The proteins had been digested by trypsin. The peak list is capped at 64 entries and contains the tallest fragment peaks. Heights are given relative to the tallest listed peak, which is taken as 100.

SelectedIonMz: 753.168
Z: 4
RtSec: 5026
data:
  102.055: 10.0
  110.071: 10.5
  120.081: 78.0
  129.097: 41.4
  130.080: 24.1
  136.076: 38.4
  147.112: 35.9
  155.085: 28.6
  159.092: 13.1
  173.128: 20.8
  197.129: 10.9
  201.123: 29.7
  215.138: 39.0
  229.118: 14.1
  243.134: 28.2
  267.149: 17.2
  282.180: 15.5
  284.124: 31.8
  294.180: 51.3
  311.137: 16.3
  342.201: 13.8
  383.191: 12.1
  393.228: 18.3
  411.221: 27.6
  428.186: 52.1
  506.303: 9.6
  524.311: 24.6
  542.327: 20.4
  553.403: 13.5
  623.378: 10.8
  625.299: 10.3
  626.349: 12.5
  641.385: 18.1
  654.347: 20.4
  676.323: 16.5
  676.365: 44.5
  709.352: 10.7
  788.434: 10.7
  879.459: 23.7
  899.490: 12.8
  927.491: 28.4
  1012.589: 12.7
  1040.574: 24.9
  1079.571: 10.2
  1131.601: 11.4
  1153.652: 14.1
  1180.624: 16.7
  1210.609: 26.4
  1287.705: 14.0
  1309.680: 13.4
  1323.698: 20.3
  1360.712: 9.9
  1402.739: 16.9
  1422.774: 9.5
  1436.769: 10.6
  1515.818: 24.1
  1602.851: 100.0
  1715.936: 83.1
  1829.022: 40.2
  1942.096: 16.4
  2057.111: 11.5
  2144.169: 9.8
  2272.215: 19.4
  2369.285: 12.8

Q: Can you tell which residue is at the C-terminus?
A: K, that is, lysine.

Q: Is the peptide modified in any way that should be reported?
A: None to report.

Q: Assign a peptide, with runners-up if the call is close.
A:
* ELVSLVPGASDLLISLDRPTGSLPGEVFK | 0.99

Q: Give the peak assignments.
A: a1 (102.055), imm(F) (120.081), y1 (147.112), internal SL-CO (173.128), y3++ (197.129), internal SL (201.123), a2 (215.138), internal DL (229.118), b2 (243.134), internal PGE (284.124), y2 (294.180), b3 (342.201), internal PGEV (383.191), b4-H2O (411.221), b5-H2O (524.311), b5 (542.327), b6-H2O (623.378), b6 (641.385), y6 (676.365), y11 (1131.601), y12 (1287.705), y13 (1402.739), y14 (1515.818), y15 (1602.851), y16 (1715.936), y17 (1829.022), y18 (1942.096), y19 (2057.111), y20 (2144.169), y22 (2272.215), y23 (2369.285)